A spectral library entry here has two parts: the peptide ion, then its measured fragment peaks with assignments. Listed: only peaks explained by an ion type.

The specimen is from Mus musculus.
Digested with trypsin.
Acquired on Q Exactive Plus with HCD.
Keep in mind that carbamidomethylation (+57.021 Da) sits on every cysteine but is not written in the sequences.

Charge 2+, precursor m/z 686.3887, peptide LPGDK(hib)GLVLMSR
155.082 78 internal-PG
175.119 163 y1
183.150 122 a2
262.151 92 y2
270.109 223 internal-PGD
383.192 77 b4
387.189 56 internal-GDK(hib)
393.191 116 y3
484.244 159 internal-PGDK(hib)
506.278 222 y4
605.346 258 y5
620.840 199 y11-H2O 2+
626.356 65 a6
629.847 999 y11 2+
654.346 87 b6
775.452 661 y7
989.585 325 y8
1104.609 185 y9
1143.620 57 y10-H2O
1161.632 655 y10
1258.688 115 y11
Estimated confidence: 90%

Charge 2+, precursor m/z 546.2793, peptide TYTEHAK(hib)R
102.055 45 immonium E
110.071 134 immonium H
136.076 160 immonium Y
175.120 186 y1
237.124 999 a2
265.119 205 b2
299.179 291 y4 2+
354.696 87 y5-H2O 2+
363.700 46 y5 2+
372.228 49 y2-NH3
389.251 63 y2
405.216 79 y6-H2O 2+
414.223 207 y6 2+
460.288 294 y3
495.755 71 y7 2+
537.269 59 precursor-H2O 2+
597.350 527 y4
726.395 287 y5
810.418 52 y6-NH3
827.440 749 y6
Estimated confidence: 90%